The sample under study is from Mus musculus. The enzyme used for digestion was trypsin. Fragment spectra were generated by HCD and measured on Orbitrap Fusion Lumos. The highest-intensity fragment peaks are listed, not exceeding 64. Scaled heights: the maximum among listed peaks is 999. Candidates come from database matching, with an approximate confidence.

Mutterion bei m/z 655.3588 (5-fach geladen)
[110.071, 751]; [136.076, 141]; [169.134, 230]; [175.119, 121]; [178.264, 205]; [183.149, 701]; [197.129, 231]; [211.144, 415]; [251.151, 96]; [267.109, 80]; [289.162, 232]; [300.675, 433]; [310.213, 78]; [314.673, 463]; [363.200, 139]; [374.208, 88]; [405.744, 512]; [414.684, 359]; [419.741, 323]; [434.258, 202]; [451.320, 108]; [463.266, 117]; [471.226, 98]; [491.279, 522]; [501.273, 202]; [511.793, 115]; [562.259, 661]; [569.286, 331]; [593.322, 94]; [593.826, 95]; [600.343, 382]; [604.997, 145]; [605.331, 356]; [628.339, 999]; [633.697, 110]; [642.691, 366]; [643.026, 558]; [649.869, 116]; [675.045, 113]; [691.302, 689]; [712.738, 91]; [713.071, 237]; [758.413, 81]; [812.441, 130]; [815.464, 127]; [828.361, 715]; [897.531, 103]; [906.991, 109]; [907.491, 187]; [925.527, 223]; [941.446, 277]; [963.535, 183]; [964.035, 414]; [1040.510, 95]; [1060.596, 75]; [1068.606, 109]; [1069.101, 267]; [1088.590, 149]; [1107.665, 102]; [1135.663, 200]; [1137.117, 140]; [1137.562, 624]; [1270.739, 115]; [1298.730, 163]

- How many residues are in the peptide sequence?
  It has 26 residues.

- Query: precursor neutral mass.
  The expression (m/z − 1.00728) × 5 evaluates to 3271.758 Da.

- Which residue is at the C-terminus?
  Arginine, symbol R.

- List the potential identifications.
  1) [+304.2071]-EGHPIYPQLRPGYIPIPVLHEGSENR (confidence 0.99)

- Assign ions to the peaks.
  175.119 = y1; 289.162 = y2; 562.259 = y5; 691.302 = y6; 828.361 = y7; 414.684 = y7^2; 941.446 = y8; 471.226 = y8^2; 1040.510 = y9; 1137.562 = y10; 569.286 = y10^2; 434.258 = b1; 491.279 = b2; 628.339 = b3; 314.673 = b3^2; 363.200 = b4^2; 419.741 = b5^2; 501.273 = b6^2; 906.991 = b13^2; 604.997 = b13^3; 963.535 = b14^2; 642.691 = b14^3; 675.045 = b15^3; 1068.606 = b16^2; 712.738 = b16^3; 600.343 = a3; 169.134 = int(PV-28); 183.149 = int(PI-28); 197.129 = int(PV); 211.144 = int(PI); 251.151 = int(LH); 267.109 = int(HE); 310.213 = int(IPV); 374.208 = int(PIY); 110.071 = imm H; 136.076 = imm Y; 643.026 = b14^3 iso1; 907.491 = b13^2 iso1; 964.035 = b14^2 iso1; 1069.101 = b16^2 iso1

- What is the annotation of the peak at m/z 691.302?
  The peak at m/z 691.302 is y6: the last 6 residues (EGSENR), charge 1+.